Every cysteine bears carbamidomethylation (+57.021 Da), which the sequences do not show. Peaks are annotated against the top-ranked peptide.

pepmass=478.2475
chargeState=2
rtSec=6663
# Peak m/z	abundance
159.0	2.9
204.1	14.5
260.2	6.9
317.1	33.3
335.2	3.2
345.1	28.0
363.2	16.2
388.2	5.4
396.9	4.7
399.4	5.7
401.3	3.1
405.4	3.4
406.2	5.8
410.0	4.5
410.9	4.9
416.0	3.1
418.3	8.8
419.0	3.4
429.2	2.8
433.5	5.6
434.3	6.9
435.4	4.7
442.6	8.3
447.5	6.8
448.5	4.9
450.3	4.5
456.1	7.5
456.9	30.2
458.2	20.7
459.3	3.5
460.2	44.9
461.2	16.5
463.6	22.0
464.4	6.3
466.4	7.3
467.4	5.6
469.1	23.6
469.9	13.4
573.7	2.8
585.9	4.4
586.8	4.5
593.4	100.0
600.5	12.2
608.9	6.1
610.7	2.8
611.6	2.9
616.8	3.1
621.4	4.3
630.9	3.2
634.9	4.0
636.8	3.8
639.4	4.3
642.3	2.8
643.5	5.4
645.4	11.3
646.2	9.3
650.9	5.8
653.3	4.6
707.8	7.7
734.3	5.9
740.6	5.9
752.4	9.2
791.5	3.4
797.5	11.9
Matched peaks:
* 204.1 = y_2 +GK
* 317.1 = y_3 +L
* 593.4 = y_5 +LY
* 740.6 = y_6 +F
* 797.5 = y_7 +G
* 159.0 = b_1 +(+43.01)-D
* 363.2 = b_3 +GF
* 639.4 = b_5 +LY
* 752.4 = b_6 +L
* 345.1 = b_3-H2O
* 458.2 = b_4-H2O
* 734.3 = b_6-H2O
* 335.2 = a_3
* 469.1 = precursor-H2O 2+
* 459.3 = b_4-H2O isotope
Interpretation: (+43.01)-DGFLYLGK
Confidence: 0.75
Lower-ranked matches: something unlisted - 0.25

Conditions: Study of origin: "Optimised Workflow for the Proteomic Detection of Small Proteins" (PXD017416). The sample under study is from Bacillus subtilis subsp. subtilis str. 168. Conditions of this sample: strain: 168 trp+; material: cells; extract: Lys-C digest; method: LTQ Orbitrap Elite, CID. Peptide fragmentation: CID. The fragment scans are low resolution (about ±0.5 m/z).